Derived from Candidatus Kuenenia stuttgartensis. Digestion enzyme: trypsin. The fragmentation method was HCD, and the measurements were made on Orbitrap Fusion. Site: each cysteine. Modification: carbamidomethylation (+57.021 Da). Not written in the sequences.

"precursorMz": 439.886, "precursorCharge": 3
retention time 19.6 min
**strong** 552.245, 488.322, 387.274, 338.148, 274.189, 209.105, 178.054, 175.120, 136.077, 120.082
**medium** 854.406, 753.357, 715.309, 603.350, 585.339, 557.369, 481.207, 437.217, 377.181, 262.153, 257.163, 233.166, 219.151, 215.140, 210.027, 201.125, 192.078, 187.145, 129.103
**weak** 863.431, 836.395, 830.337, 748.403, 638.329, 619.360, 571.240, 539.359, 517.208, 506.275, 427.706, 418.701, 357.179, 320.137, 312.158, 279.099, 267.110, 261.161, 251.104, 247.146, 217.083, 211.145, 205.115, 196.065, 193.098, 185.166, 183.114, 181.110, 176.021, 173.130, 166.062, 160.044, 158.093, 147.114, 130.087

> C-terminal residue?
That is arginine (R).

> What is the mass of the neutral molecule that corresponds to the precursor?
Computed: 1316.636 Da. Method: (m/z − 1.00728) × 3.

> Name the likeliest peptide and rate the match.
AHEVDYDTLVR
Match probability: 99%
Runners-up: none

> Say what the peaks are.
immonium Y 136.077 | y1-NH3 158.093 | y1 175.120 | a2 181.110 | int. TL-CO 187.145 | b2 209.105 | int. TL 215.140 | int. DT 217.083 | int. DY-CO 251.104 | y2-NH3 257.163 | int. HE 267.110 | y2 274.189 | int. DY 279.099 | b3-H2O 320.137 | b3 338.148 | y3 387.274 | b4 437.217 | int. HEVD 481.207 | y4 488.322 | b5 552.245 | y5-H2O 585.339 | y5 603.350 | b6 715.309 | y6-H2O 748.403 | b7 830.337 | y7-H2O 863.431

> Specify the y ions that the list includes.
y1, y2, y3, y4 and y5.

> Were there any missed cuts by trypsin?
There are none.